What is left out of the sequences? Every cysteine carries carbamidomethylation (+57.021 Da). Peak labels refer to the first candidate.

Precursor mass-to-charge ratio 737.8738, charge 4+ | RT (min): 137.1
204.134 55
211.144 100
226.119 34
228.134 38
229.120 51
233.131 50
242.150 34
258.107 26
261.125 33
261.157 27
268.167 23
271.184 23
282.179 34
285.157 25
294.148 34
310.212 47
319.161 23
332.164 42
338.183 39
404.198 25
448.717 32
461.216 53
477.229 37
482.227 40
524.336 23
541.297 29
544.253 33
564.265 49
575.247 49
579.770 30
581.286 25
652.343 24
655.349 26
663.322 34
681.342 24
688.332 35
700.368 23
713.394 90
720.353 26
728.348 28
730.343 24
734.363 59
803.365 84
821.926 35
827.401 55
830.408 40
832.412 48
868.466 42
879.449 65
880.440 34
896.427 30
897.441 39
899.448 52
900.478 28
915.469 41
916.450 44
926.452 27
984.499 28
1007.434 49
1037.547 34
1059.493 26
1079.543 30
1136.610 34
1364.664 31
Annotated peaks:
204.13	y2
319.16	y3
477.23	y5
564.27	y6
663.32	y7
332.16	y7^2+
734.36	y8
821.93	y17^2+
879.45	y18^2+
228.13	b3
541.30	b6
915.47	y10-NH3
1364.66	b28-NH3^2+
258.11	internal-GEA
310.21	internal-IPV
Top hit: AVGEAIISTMFADGDDGRIPVVAVSGTN(deam)GK
Match confidence: 90%
Mods: deamidation on N28
Precursor error: +2.2 ppm
Bond coverage: 10 of 29
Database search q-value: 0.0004
Protein: Cyanophycin synthetase (cphA1, Q1LQI7)
Location: 452-481
Organism: Cupriavidus metallidurans
Measured neutral mass: 2947.466 Da
Residues whose order the peaks leave open: A1-G3, E4-I6, I7-A12, G14-V22, G26-T27, G29-K30

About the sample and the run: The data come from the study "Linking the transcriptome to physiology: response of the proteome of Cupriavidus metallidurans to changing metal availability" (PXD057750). The sample was sourced from Cupriavidus metallidurans CH34. The digest was prepared with trypsin. The instrument in this experiment was Orbitrap Exploris 480; ions were fragmented by HCD.